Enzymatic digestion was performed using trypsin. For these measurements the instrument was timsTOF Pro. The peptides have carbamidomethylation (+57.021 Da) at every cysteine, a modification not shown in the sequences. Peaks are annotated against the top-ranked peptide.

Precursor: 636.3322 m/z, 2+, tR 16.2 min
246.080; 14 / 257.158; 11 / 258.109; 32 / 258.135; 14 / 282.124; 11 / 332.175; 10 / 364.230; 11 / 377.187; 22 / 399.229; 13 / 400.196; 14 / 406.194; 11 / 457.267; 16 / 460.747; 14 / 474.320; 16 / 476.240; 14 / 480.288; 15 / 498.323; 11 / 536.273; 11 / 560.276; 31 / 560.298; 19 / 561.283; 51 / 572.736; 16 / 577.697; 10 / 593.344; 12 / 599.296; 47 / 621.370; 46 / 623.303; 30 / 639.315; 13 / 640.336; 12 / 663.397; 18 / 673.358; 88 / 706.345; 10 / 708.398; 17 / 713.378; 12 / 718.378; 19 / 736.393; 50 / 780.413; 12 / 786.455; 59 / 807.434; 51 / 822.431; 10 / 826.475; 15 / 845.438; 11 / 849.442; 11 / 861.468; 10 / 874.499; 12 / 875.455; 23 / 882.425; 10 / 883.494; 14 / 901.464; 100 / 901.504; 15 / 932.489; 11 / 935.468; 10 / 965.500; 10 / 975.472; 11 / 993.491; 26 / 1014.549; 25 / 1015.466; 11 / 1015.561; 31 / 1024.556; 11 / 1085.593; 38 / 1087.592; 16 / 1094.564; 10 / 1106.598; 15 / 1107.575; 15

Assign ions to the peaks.
y5 560.276
y6 +L 673.358
y7 +L 786.455
y8 +D 901.464
y9 +L 1014.549
y10 +A 1085.593
b3 +GEA 258.109
b6 +LDL 599.296
b8 +LH 849.442
b10 +GS 993.491
b11 +L 1106.598
b10-H2O 975.472
a10 965.500
LLH internal 364.230
y9 13C 1015.561

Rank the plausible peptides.
GEALDLLHGSLF
ID confidence: 99%

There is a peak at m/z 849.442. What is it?
m/z 849.442 is labelled b8, which refers to the first 8 residues (GEALDLLH), charge 1+.

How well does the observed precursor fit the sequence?
The calculated m/z comes out at 636.3352, for an error of -4.6 ppm.

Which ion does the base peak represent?
Peak at m/z 901.464, assigned y8: the last 8 residues (DLLHGSLF), charge 1+.

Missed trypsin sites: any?
No site was missed.